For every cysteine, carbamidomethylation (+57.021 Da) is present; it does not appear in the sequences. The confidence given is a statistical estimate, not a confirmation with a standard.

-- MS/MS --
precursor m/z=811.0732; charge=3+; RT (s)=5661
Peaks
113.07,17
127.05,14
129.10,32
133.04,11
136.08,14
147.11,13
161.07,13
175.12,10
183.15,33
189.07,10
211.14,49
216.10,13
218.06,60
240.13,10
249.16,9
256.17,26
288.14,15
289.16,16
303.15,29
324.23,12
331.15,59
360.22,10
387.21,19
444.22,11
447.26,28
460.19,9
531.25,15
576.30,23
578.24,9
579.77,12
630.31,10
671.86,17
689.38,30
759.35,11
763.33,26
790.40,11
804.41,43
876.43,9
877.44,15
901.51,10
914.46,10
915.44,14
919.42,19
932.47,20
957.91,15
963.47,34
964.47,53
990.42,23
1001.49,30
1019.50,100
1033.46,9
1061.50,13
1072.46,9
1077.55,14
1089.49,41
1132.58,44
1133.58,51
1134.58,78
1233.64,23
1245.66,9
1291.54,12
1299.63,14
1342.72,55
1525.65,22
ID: CGIETDEKGVPLISQDLESNVK (confidence 99%)
Chemical formula: C102H171N27O39S
Intensity explained: 56%
Bond coverage: 15 of 21
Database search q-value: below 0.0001
Precursor neutral mass: 2430.198 Da
Order taken from the database: C1-G2, T5-G9, N20-V21
Fragment ions: 129.10 = y1-H2O, 133.04 = a1, 147.11 = y1, 183.15 = internal PL-CO, 211.14 = internal PL, 216.10 = internal SQ, 218.06 = b2, 303.15 = a3, 324.23 = internal PLI, 331.15 = b3, 360.22 = y3, 447.26 = y4, 460.19 = b4, 576.30 = y5, 671.86 = y12 2+, 689.38 = y6, 804.41 = y7, 914.46 = y8-H2O, 915.44 = y8-NH3, 932.47 = y8, 990.42 = b9, 1001.49 = y9-H2O, 1019.50 = y9, 1072.46 = b10-NH3, 1089.49 = b10, 1132.58 = y10, 1245.66 = y11, 1299.63 = b12, 1342.72 = y12
Probably co-isolated: VGVMVGISSGANVAMAR [z=2] - 175.12 = y1, 256.17 = b3, 387.21 = b4, 963.47 = y10, 1133.58 = y12

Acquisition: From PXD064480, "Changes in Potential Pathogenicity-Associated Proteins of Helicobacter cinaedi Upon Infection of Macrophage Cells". Biological source: Helicobacter cinaedi CCUG 18818 = ATCC BAA-847. Sample details: strain: ATCC BAA-847. Digestion protease: trypsin. Instrument of acquisition: Q Exactive HF.